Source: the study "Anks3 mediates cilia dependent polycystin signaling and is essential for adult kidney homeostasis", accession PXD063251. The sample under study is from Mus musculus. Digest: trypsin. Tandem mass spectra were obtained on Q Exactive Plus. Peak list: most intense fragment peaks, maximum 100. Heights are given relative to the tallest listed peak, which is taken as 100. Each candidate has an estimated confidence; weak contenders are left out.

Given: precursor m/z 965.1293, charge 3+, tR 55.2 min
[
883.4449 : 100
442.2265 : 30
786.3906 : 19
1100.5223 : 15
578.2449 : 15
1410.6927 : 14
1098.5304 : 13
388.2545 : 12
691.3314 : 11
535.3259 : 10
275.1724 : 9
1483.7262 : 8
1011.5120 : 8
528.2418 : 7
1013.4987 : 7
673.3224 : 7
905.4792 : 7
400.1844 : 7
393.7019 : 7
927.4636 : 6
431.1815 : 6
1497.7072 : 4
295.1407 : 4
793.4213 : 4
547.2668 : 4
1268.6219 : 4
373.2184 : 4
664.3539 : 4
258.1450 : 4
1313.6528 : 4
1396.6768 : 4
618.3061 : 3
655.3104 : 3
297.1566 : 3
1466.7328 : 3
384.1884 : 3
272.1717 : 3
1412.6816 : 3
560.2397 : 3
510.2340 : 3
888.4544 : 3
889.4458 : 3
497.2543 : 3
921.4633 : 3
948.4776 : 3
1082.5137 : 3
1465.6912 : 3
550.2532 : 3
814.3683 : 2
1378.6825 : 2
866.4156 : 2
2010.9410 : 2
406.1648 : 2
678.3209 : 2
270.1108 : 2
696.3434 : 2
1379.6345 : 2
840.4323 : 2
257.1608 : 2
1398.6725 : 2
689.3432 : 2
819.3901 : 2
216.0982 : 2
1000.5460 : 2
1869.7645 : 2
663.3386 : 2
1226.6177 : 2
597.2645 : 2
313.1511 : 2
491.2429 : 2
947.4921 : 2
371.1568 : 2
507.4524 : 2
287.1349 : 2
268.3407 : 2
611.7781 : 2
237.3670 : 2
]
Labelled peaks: y8 = 883.4449, y8++ = 442.2265, y7 = 786.3906, b11 = 1100.5223, y13 = 1410.6927, y10 = 1098.5304, b15 = 1483.7262, y9 = 1011.5120, internal PSQSQ = 528.2418, b10 = 1013.4987, internal QSPS = 400.1844, y7++ = 393.7019, y14 = 1497.7072, internal QSP-H2O = 295.1407, y4 = 547.2668, b13 = 1268.6219, y3 = 373.2184, y12 = 1313.6528, b14 = 1396.6768, y5 = 618.3061, b6 = 655.3104, b3-H2O = 297.1566, internal SPAQ = 384.1884, y2 = 272.1717, y9-H2O++ = 497.2543, b11-H2O = 1082.5137, b15-H2O = 1465.6912, b14-H2O = 1378.6825, y8-NH3 = 866.4156, b20 = 2010.9410, internal PDG = 270.1108, b14-NH3 = 1379.6345, y6 = 689.3432, internal QS = 216.0982, y11 = 1226.6177, internal QSP = 313.1511, internal PDGT = 371.1568, internal AQS = 287.1349
Assignment: AKDQPDGTSLSPAQSPSQSQPPAAC(+71.04)TPR (90%)
Mods: propionamide on C25 | Molecular formula: C119H193N37O45S | Calculated monoisotopic mass: 2892.3672 Da | Precursor error: -0.4 ppm | Backbone bonds with an ion: 17 of 27 | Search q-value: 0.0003 | Observed mass: 2892.366 Da | Order not fixed by the main ion series: A1-D6, G7-L10, P12-A13, P27-R28